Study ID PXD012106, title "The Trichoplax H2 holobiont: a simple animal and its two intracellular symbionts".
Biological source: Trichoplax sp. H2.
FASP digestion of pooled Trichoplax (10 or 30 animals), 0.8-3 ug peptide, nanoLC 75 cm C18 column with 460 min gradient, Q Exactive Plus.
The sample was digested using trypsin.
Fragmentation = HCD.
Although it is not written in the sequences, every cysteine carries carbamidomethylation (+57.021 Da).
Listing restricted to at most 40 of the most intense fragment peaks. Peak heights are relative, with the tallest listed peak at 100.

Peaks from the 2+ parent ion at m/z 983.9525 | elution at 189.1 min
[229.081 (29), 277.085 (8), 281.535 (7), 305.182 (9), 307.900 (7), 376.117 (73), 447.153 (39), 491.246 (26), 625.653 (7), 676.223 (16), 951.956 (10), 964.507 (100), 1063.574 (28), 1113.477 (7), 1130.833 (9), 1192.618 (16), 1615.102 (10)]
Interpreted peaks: {"b2": 229.081, "EM[Oxidation] internal": 277.085, "y3": 305.182, "b3": 376.117, "b4": 447.153, "y5": 491.246, "b6": 676.223, "p-CH4SO(2+)": 951.956, "y9": 964.507, "y10": 1063.574, "y11": 1192.618}
Call: [Acetyl]-GEM[Oxidation]ANDVEVPTFKGEGTK
Confidence: 0.99
Formula: C83H131N21O32S; Monoisotopic mass: 1965.8990 Da; Share of listed intensity explained: 88%; Bond coverage: 9 of 17; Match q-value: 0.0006; Observed mass: 1965.890 Da; Order not fixed by the main ion series: G1-E2, N5-D6, P10-K13, G14-E15, G16-K18